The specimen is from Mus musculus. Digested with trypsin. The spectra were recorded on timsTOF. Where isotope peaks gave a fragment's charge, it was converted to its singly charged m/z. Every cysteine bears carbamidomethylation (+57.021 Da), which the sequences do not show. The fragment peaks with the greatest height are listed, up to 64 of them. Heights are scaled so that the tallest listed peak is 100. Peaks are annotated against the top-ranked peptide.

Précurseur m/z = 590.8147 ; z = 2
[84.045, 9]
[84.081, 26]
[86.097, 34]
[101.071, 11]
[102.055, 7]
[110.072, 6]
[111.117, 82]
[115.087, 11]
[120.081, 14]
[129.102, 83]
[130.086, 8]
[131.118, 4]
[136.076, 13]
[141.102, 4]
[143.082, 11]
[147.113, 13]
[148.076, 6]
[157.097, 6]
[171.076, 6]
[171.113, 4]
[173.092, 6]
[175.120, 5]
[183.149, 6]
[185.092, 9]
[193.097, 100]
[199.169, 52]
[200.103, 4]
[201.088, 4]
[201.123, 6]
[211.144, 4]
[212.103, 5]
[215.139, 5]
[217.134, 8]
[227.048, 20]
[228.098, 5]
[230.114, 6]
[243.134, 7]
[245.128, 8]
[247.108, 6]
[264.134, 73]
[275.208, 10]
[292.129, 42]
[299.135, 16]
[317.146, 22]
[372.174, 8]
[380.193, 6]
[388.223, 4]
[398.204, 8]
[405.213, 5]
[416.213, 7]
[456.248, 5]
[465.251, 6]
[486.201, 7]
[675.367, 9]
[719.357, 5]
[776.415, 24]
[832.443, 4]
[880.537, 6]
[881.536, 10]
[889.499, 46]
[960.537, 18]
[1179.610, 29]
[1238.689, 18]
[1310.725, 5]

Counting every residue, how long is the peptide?
9 residues in total.

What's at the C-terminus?
K = lysine.

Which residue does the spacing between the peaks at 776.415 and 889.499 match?
Here the gap is 113.084, a match for leucine or isoleucine (L/I) with its residue mass of 113.084.

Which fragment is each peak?
84.05 → imm(Q-NH3)
84.08 → imm(K-NH3)
86.10 → imm(L/I)
101.07 → a1
129.10 → y1-H2O
130.09 → y1-NH3
136.08 → imm(Y)
147.11 → y1
264.13 → a2
292.13 → b2
380.19 → y6-NH3++
405.21 → b3
776.42 → y6
832.44 → b6
889.50 → y7

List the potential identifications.
QYIWLQAMK
Match confidence: 0.95